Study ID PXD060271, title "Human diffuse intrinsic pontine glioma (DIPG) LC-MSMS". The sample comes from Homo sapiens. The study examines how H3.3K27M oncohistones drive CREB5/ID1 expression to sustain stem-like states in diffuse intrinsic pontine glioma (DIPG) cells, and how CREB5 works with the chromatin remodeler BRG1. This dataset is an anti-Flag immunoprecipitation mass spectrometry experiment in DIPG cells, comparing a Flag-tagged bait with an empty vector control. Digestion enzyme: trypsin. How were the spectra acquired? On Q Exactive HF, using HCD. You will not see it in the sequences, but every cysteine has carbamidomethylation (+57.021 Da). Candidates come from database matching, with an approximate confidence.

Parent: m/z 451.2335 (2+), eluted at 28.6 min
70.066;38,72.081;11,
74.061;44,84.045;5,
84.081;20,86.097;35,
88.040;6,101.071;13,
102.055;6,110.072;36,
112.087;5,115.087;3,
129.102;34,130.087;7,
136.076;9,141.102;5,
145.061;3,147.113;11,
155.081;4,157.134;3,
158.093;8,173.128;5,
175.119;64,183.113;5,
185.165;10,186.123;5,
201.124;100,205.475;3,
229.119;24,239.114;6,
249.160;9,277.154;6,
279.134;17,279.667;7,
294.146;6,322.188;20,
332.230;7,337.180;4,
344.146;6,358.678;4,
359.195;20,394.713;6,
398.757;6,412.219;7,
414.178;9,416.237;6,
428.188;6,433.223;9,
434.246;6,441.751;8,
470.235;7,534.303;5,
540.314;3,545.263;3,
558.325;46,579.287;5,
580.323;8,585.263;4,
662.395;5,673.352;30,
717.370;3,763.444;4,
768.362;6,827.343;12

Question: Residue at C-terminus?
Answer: K, lysine.

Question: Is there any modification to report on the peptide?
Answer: None to report.

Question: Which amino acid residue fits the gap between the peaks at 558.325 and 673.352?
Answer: The spacing comes out at 115.027. That corresponds to aspartate (D), residue mass 115.027.

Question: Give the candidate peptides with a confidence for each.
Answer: DIDPEGKK
Confidence: very likely

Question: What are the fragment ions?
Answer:
immonium P: 70.066
immonium E-H2O: 84.045
immonium K-NH3: 84.081
immonium L/I: 86.097
a1: 88.040
immonium E: 102.055
y1-H2O: 129.102
y1-NH3: 130.087
y1: 147.113
a2: 201.124
b2: 229.119
y5^2: 279.667
y3: 332.230
y6^2: 337.180
b3: 344.146
PEGK internal: 412.219
y5-H2O: 540.314
y5: 558.325
y6: 673.352

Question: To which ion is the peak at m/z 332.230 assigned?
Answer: The annotation at m/z 332.230 is y3, which stands for the last 3 residues (GKK), charge 1+.

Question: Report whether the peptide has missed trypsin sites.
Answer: The peptide has 1, after K7.

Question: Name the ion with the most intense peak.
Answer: m/z 201.124 = a2; the first 2 residues (DI), charge 1+, minus CO.

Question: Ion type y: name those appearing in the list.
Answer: y1, y3, y5 and y6.